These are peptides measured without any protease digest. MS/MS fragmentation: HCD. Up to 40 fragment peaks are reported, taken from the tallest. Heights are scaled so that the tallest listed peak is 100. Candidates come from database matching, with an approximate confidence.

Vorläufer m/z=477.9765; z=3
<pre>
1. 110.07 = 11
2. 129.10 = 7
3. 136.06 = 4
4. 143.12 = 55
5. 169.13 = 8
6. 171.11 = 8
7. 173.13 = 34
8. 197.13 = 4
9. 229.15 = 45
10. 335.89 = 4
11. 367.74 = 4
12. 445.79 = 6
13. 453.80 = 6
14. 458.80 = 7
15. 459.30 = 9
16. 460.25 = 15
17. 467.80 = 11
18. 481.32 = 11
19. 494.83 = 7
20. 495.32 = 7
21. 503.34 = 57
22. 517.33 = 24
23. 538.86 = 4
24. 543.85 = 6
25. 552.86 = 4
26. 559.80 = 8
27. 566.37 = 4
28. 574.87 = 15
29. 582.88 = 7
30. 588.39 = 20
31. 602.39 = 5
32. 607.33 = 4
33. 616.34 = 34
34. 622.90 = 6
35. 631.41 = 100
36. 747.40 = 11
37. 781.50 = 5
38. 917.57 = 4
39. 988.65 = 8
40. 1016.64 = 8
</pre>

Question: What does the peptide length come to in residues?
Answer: 13 residues in total.

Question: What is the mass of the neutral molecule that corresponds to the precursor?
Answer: 1430.908 Da, from (m/z − 1.00728) × 3.

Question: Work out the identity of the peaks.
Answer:
  229.15 y2 +PL
  781.50 y7
  582.88 y10++ +VKR
  631.41 y11++ +P
  171.11 b2 +AV
  495.32 b5 +PVK
  552.86 b10++
  602.39 b11++ +V
  622.90 y11-NH3++
  543.85 b10-H2O++
  143.12 a2
  169.13 int(VP-CO)
  197.13 int(VP)
  481.32 int(PVKR)

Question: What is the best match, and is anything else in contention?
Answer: AVPVKRPRVTVPL
Match confidence: near certain

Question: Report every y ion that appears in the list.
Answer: y2, y7, y10 and y11.

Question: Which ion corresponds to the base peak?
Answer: The peak at m/z 631.41 belongs to y11++, i.e. the last 11 residues (PVKRPRVTVPL), charge 2+.

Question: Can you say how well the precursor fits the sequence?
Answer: Against the calculated m/z of 477.9768, the error is -0.6 ppm.